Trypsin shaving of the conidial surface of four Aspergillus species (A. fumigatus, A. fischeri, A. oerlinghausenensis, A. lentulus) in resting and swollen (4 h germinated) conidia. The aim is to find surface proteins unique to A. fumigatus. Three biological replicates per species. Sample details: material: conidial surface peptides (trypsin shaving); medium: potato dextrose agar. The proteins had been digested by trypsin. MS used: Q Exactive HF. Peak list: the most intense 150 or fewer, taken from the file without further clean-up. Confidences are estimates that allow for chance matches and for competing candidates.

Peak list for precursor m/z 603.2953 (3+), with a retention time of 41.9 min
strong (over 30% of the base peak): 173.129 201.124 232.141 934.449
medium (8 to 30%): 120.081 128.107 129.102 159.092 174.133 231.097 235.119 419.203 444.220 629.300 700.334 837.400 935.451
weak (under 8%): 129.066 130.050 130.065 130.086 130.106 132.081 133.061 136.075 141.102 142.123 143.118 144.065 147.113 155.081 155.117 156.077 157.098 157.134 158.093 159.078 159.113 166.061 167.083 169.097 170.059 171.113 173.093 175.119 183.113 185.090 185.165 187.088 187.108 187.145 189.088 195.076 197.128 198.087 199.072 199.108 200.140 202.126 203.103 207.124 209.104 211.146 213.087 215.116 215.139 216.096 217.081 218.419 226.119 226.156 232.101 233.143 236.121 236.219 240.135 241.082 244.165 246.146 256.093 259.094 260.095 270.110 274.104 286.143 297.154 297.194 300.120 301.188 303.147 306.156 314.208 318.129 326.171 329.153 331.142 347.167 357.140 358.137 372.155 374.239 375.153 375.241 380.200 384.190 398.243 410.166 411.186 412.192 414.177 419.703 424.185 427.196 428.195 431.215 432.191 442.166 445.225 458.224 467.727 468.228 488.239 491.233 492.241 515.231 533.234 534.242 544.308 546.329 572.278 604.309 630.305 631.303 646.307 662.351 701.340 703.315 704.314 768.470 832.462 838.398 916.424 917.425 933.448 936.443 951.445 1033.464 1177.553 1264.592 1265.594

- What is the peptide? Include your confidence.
  TVITESGWPHAGQPN(+0.98)GR (confidence 0.99)

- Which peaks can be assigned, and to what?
  175.119 (y1), 232.141 (y2), 347.167 (y3), 444.220 (y4), 572.278 (y5), 629.300 (y6), 700.334 (y7), 837.400 (y8), 419.203 (y8 2+), 934.449 (y9), 467.727 (y9 2+), 1177.553 (y11), 1264.592 (y12), 201.124 (b2), 314.208 (b3), 158.093 (y1-NH3), 215.116 (y2-NH3), 427.196 (y4-NH3), 917.425 (y9-NH3), 183.113 (b2-H2O), 173.129 (a2), 129.066 (int AG), 185.090 (int PN(+0.98)-CO), 187.145 (int IT-CO), 189.088 (int ES-CO), 197.128 (int IT-H2O), 199.072 (int ES-H2O), 203.103 (int TE-CO), 207.124 (int PH-CO), 209.104 (int HA), 213.087 (int PN(+0.98)), 215.139 (int IT), 217.081 (int ES), 226.119 (int QP), 231.097 (int TE), 235.119 (int PH), 256.093 (int ESG-H2O), 270.110 (int PN(+0.98)G), 274.104 (int ESG), 300.120 (int TES-H2O), 306.156 (int PHA), 318.129 (int TES), 331.142 (int SGW), 375.153 (int TESG), 428.195 (int SGWP), 431.215 (int ITES), 491.233 (int PHAGQ), 159.092 (immonium W), 174.133 (a2 iso1), 202.126 (b2 iso1), 232.101 (int TE iso1), 233.143 (y2 iso1), 236.121 (int PH iso1), 419.703 (y8 2+ iso1), 445.225 (y4 iso1), 468.228 (y9 2+ iso1), 492.241 (int PHAGQ iso1), 630.305 (y6 iso1), 631.303 (y6 iso2), 701.340 (y7 iso1), 838.398 (y8 iso1), 935.451 (y9 iso1), 1265.594 (y12 iso1)